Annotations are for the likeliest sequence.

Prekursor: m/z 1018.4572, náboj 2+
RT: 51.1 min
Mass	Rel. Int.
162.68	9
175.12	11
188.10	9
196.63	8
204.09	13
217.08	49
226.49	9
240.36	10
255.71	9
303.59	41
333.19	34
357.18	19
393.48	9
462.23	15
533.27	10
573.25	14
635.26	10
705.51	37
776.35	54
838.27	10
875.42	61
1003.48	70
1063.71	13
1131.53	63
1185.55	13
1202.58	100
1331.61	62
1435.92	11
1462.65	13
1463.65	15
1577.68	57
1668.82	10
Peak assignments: y1 +R (175.12), y3 +SA (333.19), y4 +E (462.23), y5 +A (533.27), y7 +NE (776.35), y8 +V (875.42), y9 +Q (1003.48), y10 +Q (1131.53), y11 +A (1202.58), y12 +E (1331.61), y13 +M (1462.65), y14 +D (1577.68), b2 +SE (217.08), b5 +LQD (573.25), y11-NH3 (1185.55), internal LQD (357.18), y13 isotope (1463.65)
Candidate: SELQDMEAQQVNEAESAR picked at isotope +1
Estimated confidence: fairly confident
Mods: none
Intensity explained: 76%
From protein: Golgin subfamily A member 5 (GOLGA5, Q8TBA6)
Position in protein: 494-511
Protein's organism: Homo sapiens
Measured neutral mass: 2034.900 Da (M+1 peak)

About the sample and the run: The sample derives from Homo sapiens. The sample: strain: primary adipose-derived stem cells; medium: StemPro E8 serum- and albumin-free medium; time: 24 h preconditioning; method: nanoUPLC C18 reversed phase, Q Exactive Plus, positive mode, label-free. Proteolytic enzyme: trypsin. Peptide fragmentation: HCD.